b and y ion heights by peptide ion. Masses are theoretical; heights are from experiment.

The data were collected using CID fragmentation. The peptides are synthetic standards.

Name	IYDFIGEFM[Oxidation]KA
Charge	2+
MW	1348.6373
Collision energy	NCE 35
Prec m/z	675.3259
MZ        intensity assignment
-----------------------------
218.150   480       y2+
277.155   1151      b2+
365.185   515       y3+
392.182   2124      b3+
406.205   82        y7++
479.739   19        y8++
512.254   2236      y4+
537.252   105       y9++
539.250   2727      b4+
618.784   892       y10++
630.802   374       b10++
641.296   1147      y5+
652.334   4709      b5+
698.318   10000     y6+
709.356   560       b6+
811.402   2693      y7+
838.398   2098      b7+
958.470   1870      y8+
985.467   462       b8+
1073.497  5029      y9+
1132.502  1591      b9+
1236.561  367       y10+
1260.597  11        b10+
END

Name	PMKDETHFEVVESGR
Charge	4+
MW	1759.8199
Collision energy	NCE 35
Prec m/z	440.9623
MZ        intensity assignment
-----------------------------
160.090   78        y3++
175.119   108       y1+
179.101   5         b3++
224.611   162       y4++
229.101   194       b2+
232.140   382       y2+
236.615   20        b4++
274.145   507       y5++
280.462   8         b7+++
301.136   42        b5++
319.172   2032      y3+
323.680   133       y6++
329.485   49        b8+++
353.845   36        y9+++
357.195   67        b3+
372.499   853       b9+++
387.528   50        y10+++
388.201   60        y7++
405.522   1924      b10+++
420.189   246       b7++
430.542   1279      y11+++
448.215   2744      y4+
461.735   70        y8++
472.222   195       b4+
481.559   1327      b12+++
493.724   166       b8++
529.577   215       b14+++
530.265   97        y9++
547.283   564       y5+
555.263   128       y14+++
558.245   1378      b9++
601.265   32        b5+
607.779   10000     b10++
645.310   18        y11++
646.352   141       y6+
657.313   2639      b11++
702.313   12        b6+
721.835   443       b12++
765.351   4         b13++
766.871   7         y13++
775.394   2         y7+
839.372   6         b7+
986.440   22        b8+
END

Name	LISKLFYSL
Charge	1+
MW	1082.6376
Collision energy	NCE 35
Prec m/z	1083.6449
MZ        intensity assignment
-----------------------------
314.207   37        b3+
382.197   48        y3+
442.302   541       b4+
529.266   78        y4+
555.386   2078      b5+
642.350   149       y5+
702.455   3550      b6+
770.445   842       y6+
857.477   2400      y7+
865.518   10000     b7+
952.550   5142      b8+
970.561   410       y8+
END

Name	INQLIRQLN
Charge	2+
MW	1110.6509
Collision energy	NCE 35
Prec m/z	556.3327
MZ        intensity assignment
-----------------------------
228.134   591       b2+
246.145   251       y2+
322.198   25        y5++
356.193   1344      b3+
369.735   126       b6++
374.203   315       y3+
378.740   140       y6++
433.764   4360      b7++
442.769   592       y7++
469.277   1875      b4+
490.306   10000     b8++
499.791   392       y8++
530.305   3843      y4+
582.361   1897      b5+
643.389   1776      y5+
738.462   1099      b6+
756.473   1040      y6+
866.521   1628      b7+
884.531   1138      y7+
979.605   488       b8+
998.574   111       y8+
END

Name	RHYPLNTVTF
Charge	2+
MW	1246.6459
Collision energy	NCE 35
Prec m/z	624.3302
MZ        intensity assignment
-----------------------------
267.134   3147      y2+
294.167   915       b2+
334.187   21        b5++
366.202   158       y3+
391.209   461       b6++
441.733   2935      b7++
457.231   2893      b3+
467.250   165       y4+
491.267   3464      b8++
541.791   10000     b9++
546.280   33        y9++
554.283   150       b4+
581.293   160       y5+
667.367   675       b5+
694.377   77        y6+
781.410   872       b6+
791.430   2030      y7+
882.458   903       b7+
954.493   1056      y8+
981.526   5532      b8+
1082.574  251       b9+
END

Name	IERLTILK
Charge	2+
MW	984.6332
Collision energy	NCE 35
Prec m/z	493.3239
MZ        intensity assignment
-----------------------------
147.113   850       y1+
243.134   254       b2+
256.663   6         b4++
260.197   1357      y2+
294.210   5         y5++
307.187   28        b5++
363.729   222       b6++
372.261   2001      y6++
373.281   361       y3+
399.235   399       b3+
420.271   122       b7++
436.782   319       y7++
474.329   304       y4+
512.319   236       b4+
587.413   371       y5+
613.367   1140      b5+
726.451   6294      b6+
743.514   377       y6+
839.535   10000     b7+
872.556   185       y7+
END